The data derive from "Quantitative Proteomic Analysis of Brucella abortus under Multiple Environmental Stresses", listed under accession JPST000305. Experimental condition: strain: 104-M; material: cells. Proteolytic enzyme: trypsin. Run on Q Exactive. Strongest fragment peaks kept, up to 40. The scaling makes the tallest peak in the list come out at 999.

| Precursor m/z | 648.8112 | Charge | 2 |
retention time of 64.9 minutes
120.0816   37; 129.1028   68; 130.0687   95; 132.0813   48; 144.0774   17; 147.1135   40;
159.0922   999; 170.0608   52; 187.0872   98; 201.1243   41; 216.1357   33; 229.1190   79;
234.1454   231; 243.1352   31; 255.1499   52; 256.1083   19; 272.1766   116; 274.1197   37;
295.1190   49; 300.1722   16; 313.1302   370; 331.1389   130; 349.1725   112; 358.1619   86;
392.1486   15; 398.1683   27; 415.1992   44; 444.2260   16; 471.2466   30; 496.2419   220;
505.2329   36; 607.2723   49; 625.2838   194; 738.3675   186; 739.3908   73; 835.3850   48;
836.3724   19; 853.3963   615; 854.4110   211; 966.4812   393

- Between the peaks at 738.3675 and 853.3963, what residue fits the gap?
  The match is aspartate (D): gap 115.0288, residue mass 115.0269.

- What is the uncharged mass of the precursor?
  The neutral mass is 1295.608 Da, from (m/z − 1.00728) × 2.

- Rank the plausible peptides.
  GSWLDIEFDSK
P(correct): 99%

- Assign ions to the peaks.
  y1 at 147.1135, y2 at 234.1454, y3 at 349.1725, y4 at 496.2419, y5 at 625.2838, y6 at 738.3675, y7 at 853.3963, y8 at 966.4812, b3 at 331.1389, b4 at 444.2260, y1-18 at 129.1028, y2-18 at 216.1357, y5-18 at 607.2723, y7-18 at 835.3850, y7-17 at 836.3724, b3-18 at 313.1302, LD-28 internal at 201.1243, LD internal at 229.1190, IE internal at 243.1352, SW-18 internal at 256.1083, WL-28 internal at 272.1766, SW internal at 274.1197, WL internal at 300.1722, DIE internal at 358.1619, EFD internal at 392.1486, WLD internal at 415.1992, LDIE internal at 471.2466, DIEF internal at 505.2329, F immonium at 120.0816, W immonium at 159.0922

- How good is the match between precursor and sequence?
  Using the theoretical m/z of 648.8090, one obtains an error of +3.4 ppm.